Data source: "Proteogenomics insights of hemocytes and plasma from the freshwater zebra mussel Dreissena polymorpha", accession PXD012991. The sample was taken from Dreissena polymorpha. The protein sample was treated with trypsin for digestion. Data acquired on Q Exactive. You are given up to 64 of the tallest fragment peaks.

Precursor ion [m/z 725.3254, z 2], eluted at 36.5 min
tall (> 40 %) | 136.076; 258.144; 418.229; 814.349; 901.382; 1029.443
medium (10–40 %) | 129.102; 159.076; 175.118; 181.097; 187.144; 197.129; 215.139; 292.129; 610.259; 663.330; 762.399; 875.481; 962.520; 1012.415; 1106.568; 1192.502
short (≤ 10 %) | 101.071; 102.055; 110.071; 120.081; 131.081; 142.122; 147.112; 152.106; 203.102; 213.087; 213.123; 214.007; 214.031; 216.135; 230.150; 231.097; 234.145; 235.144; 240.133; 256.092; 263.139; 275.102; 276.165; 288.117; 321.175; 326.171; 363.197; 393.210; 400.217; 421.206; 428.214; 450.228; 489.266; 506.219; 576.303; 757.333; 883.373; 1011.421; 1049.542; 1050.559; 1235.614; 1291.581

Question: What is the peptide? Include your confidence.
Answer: TGVYQSGFC(cam)SSTR, probability 0.99

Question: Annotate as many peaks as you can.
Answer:
m/z 175.118: y1
m/z 276.165: y2
m/z 363.197: y3
m/z 450.228: y4
m/z 610.259: y5
m/z 757.333: y6
m/z 814.349: y7
m/z 901.382: y8
m/z 1029.443: y9
m/z 1192.502: y10
m/z 1291.581: y11
m/z 159.076: b2
m/z 258.144: b3
m/z 421.206: b4
m/z 883.373: y8-H2O
m/z 1011.421: y9-H2O
m/z 1012.415: y9-NH3
m/z 506.219: y9-H2O(2+)
m/z 240.133: b3-H2O
m/z 131.081: a2
m/z 230.150: a3
m/z 393.210: a4
m/z 235.144: int VY-CO
m/z 263.139: int VY
m/z 292.129: int YQ
m/z 101.071: immonium Q
m/z 120.081: immonium F
m/z 136.076: immonium Y
Likely interfering peptide: LTEGSSLVSSAPSSK (2+, m/z 725.38): y1 147.112, b2 215.139, y2 234.145, y3 321.175, y4 418.229, y5 489.266, y7 663.330, y8 762.399, y9 875.481, y11 1049.542, y12 1106.568, y13 1235.614